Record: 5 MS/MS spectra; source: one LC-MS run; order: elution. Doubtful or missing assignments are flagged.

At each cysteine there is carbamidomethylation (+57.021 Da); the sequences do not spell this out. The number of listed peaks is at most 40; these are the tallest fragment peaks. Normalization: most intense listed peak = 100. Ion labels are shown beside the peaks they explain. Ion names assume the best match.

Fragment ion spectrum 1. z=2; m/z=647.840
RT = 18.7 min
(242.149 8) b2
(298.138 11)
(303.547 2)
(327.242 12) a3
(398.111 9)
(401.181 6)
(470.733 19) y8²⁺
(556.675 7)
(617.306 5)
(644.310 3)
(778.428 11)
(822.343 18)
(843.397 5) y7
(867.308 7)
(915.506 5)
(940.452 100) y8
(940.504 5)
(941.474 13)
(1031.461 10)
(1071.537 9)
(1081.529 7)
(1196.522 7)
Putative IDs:
  IQLPARGHDCK (0.60)

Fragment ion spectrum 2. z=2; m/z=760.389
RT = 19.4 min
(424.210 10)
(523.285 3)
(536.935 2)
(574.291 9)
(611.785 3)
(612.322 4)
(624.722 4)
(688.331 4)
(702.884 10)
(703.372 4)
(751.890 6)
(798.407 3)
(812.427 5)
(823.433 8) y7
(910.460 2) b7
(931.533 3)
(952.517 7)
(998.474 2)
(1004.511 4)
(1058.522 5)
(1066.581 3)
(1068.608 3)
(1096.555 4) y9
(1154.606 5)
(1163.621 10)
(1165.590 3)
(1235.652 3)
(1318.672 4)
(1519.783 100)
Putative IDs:
  LYFWSGRDGYKK (0.75)

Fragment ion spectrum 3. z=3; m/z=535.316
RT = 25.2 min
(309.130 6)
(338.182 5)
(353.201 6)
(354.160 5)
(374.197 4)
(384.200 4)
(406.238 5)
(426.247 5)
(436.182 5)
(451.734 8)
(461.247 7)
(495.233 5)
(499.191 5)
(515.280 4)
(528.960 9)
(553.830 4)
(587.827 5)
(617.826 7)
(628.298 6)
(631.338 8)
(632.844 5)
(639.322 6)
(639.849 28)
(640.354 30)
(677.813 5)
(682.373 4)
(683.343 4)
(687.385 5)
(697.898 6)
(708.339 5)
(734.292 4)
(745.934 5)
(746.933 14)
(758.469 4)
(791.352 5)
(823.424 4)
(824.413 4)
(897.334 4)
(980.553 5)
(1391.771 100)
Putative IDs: unidentified

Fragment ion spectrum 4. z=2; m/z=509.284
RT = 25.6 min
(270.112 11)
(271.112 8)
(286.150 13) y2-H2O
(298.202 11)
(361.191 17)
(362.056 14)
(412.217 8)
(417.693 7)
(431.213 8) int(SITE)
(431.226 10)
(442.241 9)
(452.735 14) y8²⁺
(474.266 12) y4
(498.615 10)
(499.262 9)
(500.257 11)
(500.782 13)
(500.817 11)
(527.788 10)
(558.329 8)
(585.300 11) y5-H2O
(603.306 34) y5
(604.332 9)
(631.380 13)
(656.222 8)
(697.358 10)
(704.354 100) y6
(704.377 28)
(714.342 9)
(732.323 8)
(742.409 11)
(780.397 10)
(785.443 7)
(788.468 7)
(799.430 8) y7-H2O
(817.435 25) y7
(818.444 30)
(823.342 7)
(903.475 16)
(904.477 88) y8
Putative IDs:
  ISITEGIER (0.95)
Modified residues: none | Order taken from the database: G6-R9

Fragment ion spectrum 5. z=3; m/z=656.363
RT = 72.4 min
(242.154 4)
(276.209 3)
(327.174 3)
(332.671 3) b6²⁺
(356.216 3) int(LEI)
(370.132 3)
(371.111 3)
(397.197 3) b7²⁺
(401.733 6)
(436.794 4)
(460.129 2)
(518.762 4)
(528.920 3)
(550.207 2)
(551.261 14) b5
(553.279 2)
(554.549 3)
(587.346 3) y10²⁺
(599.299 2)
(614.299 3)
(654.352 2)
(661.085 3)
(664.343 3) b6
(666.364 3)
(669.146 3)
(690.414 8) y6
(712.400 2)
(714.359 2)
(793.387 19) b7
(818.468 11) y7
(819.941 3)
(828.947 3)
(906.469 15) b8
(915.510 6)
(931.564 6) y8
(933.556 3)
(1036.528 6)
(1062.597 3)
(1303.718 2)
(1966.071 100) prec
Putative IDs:
  HGVQELEIELQSQLSKK via the M+1 peak (0.90)
Modified residues: none | Order taken from the database: H1-E5, S12-K17

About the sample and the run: Proteins were proteolysed with trypsin. Instrument: Q Exactive.